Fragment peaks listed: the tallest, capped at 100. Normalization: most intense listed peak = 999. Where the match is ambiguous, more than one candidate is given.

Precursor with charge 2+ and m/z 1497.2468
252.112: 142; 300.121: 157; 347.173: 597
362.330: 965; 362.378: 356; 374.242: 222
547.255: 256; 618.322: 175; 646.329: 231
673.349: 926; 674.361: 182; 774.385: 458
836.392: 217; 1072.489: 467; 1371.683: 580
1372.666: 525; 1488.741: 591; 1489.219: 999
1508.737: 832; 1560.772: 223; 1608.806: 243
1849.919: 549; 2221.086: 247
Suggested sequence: AQFAEVQEQLNQVHSLVD(-18.01)SNTPSDLNK
Probability correct: 35%
Peak labels: 300.121 [internal PSD], 347.173 [b3], 374.242 [y3], 547.255 [b5], 646.329 [b6], 673.349 [y6], 774.385 [b7], 1072.489 [y10], 1371.683 [y13], 1488.741 [prec-NH3++], 1508.737 [y14], 1849.919 [y17]

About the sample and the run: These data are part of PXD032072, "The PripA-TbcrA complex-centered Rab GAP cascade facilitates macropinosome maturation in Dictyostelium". Sample origin: Dictyostelium discoideum. The protein sample was treated with trypsin for digestion. Precursors were fragmented using HCD; instrument: Q Exactive.